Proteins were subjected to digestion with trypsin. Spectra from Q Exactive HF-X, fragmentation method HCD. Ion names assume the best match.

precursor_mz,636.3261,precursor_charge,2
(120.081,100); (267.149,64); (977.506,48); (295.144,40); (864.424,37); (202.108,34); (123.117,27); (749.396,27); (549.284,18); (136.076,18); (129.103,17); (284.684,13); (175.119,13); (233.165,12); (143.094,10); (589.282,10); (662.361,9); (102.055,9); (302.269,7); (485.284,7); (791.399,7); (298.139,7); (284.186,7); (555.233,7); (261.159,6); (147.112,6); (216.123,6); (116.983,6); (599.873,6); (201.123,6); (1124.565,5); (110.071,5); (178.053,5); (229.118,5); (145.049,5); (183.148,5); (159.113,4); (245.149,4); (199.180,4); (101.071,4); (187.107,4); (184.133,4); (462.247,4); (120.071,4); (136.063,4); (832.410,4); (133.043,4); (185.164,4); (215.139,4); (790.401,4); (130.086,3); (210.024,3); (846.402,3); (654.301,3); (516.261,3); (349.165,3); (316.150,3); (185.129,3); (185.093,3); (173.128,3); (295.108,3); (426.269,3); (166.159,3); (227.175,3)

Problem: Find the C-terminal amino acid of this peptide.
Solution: Arginine, written R.

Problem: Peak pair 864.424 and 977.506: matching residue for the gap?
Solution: They sit 113.082 apart, and that matches leucine or isoleucine (L/I) (residue mass 113.084).

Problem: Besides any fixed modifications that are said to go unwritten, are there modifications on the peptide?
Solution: Yes, the peptide has carbamidomethylation on C9 and methylation on R10.

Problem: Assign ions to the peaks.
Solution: 120.081 = imm F, 133.043 = imm C(cam), 173.128 = internal SL-CO, 201.123 = internal SL, 229.118 = internal LD, 233.165 = internal FL-CO, 261.159 = internal FL, 267.149 = a2, 295.144 = b2, 298.139 = internal LDS-H2O, 316.150 = internal LDS, 349.165 = y2, 462.247 = y3, 549.284 = y4, 662.361 = y5, 749.396 = y6, 846.402 = y7-H2O, 864.424 = y7, 977.506 = y8, 1124.565 = y9

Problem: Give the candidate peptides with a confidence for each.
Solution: FFLDSLSIC[Carbamidomethyl]R[Methyl] [0.99]

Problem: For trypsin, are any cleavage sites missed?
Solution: None were missed.

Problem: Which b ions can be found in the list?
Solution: b2.